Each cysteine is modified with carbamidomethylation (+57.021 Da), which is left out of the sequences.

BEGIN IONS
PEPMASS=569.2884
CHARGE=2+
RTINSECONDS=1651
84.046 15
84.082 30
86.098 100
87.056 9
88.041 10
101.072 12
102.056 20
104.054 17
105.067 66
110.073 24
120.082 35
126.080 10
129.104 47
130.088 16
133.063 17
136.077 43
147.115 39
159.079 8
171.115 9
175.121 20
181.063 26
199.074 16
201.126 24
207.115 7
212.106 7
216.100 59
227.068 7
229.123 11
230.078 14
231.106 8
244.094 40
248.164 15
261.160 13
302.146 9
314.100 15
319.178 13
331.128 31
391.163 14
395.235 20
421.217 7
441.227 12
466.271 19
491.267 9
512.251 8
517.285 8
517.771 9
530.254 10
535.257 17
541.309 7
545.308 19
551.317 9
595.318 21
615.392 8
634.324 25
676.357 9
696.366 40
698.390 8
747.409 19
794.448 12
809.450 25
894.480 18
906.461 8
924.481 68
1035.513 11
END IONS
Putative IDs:
1) DQFLVTDSGR	0.99
Formula: C48H76N14O18
Explained intensity: 32%
Protein: Nucleolar protein 11 (NOL11, Q9H8H0)
Organism: Homo sapiens
Measured neutral mass: 1136.562 Da
Termini: one end was not made by the enzyme
Marked peaks:
86.098 imm L/I
216.100 a2
244.094 b2
120.082 imm F
634.324 y6
175.121 y1
747.409 y7
894.480 y8
535.257 y5
84.046 imm Q-NH3
391.163 b3
319.178 y3
101.072 imm Q
88.041 a1
302.146 y3-NH3
227.068 b2-NH3

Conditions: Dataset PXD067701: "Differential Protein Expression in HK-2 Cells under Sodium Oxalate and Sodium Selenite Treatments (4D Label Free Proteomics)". Material from Homo sapiens was analysed. Recorded for this sample: strain: HK-2; material: cells; treatment: sodium oxalate. The protease here was trypsin. Spectra from Q Exactive, fragmentation method HCD.